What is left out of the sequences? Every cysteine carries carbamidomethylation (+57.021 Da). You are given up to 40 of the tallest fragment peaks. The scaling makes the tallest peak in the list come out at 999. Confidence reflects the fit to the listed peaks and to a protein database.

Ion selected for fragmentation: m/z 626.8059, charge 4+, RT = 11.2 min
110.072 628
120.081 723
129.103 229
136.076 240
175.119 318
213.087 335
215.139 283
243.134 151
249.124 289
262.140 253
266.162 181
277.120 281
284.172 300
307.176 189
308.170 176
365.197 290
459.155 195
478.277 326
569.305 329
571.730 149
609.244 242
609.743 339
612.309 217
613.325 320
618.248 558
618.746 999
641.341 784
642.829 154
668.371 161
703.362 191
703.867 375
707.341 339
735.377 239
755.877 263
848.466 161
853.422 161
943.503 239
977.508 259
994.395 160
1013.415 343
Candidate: LGHGLYPDMDPEHVGAFVDAVHK (strong)
Modified residues: none | Formula: C113H166N30O33S | Precursor error: -0.4 ppm | Intensity explained: 42% | Cleavages seen: 10 of 22 | Protein match: Uroporphyrinogen decarboxylase (UROD, P06132) | Location: 337-359 | Organism: Homo sapiens | Order not shown by the fragments: L1-H3, P7-D8, M9-D10, P11-V14, G15-F17, D19-V21, H22-K23
Assignments: immonium H at 110.07; immonium F at 120.08; y1-H2O at 129.10; immonium Y at 136.08; y2-H2O at 266.16; y2 at 284.17; b3 at 308.17; b4 at 365.20; internal-PDMD at 459.16; b5 at 478.28; y5 at 569.31; b6 at 641.34; y6 at 668.37; y13^2+ at 703.36; b8 at 853.42; y9 at 943.50

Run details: In terms of species, the sample is from Homo sapiens. Fragmentation used: HCD.